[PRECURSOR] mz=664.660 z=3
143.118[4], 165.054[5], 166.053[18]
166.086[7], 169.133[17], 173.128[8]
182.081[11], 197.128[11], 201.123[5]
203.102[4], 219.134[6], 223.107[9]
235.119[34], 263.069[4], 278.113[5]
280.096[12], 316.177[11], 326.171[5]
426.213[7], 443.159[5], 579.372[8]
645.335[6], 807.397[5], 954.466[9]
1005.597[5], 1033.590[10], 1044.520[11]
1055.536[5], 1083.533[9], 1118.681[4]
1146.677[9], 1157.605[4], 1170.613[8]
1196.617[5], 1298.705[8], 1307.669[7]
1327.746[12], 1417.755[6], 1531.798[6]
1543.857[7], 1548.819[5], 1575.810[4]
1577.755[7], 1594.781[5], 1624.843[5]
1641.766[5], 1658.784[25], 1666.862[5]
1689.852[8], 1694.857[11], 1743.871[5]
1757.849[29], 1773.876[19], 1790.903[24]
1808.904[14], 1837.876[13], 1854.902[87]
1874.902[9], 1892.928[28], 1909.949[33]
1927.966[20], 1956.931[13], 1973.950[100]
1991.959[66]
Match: HPVELLARDFEKNYNM(ox) - 90%
Explained intensity: 45%
Backbone bonds with an ion: 7 of 15
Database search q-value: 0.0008
Peaks accounted for:
y15	1854.902
precursor	1991.959
b2	235.119
y14	1757.849
y13	1658.784
y15-CH4SO	1790.903
y1	166.053
b15-H2O	1808.904
y15-NH3	1837.876
y2	280.096
b14-H2O	1694.857
b3-H2O	316.177
b11	1307.669
b13-H2O	1531.798
b11-H2O++	645.335
b12-H2O	1417.755
internal-PVE	326.171
y13-CH4SO	1594.781
y3	443.159
y13-NH3	1641.766
y2-NH3	263.069

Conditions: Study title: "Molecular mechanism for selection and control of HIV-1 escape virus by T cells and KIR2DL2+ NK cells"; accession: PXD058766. The study covers Homo sapiens and Human immunodeficiency virus 1. The study examines how HLA-C*12:02-restricted CD8+ T cells select an HIV-1 Pol escape mutant (PolV472A) and how KIR2DL2+ NK cells recognise cells infected with it. HLA class I immunopeptidomes were profiled from CD4.221-C*12:02 cells infected with wild-type NL4-3 or the PolV472A mutant virus, each sample split into odd and even HPLC fraction pools. Recorded for this sample: strain: CD4.221-C*12:02; material: B lymphoblastoid cells; treatment: HIV-1 NL4-3 PolV472A infection; genotype: virus Pol V472A mutant; time: 3 days post infection; extract: HLA class I peptides (W6/32 immunoprecipitation); fraction: odd fraction pool. No protease was added before measurement. Tandem mass spectra were obtained on Q Exactive HF.